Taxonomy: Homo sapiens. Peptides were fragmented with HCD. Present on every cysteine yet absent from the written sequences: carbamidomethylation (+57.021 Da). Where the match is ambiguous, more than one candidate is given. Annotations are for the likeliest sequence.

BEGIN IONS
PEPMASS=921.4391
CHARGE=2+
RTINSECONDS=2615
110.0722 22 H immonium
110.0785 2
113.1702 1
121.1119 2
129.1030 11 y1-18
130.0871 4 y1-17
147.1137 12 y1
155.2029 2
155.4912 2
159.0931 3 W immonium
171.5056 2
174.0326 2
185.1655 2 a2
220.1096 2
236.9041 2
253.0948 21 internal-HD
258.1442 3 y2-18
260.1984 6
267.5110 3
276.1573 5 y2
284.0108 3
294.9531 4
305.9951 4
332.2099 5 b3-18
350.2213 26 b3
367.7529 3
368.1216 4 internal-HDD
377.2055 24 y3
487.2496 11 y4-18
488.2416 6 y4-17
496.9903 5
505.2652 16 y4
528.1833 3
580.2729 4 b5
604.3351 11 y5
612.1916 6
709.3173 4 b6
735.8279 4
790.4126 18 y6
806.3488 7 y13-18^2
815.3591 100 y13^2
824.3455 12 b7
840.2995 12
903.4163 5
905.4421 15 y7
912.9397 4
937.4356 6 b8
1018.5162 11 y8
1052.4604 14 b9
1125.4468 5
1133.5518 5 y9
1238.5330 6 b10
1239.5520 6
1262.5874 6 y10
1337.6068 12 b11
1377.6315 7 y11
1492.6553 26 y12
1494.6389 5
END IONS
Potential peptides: {"LVHDDEDIDWVQTEK": "confident, 99%"}
Elemental formula: C80H120N20O30 | Theoretical neutral mass: 1840.8479 Da | Matched intensity: 82% | Protein match: Protein kinase C zeta type (PRKCZ, Q05513) | Taxon: Homo sapiens | Order not shown by the fragments: L1-V2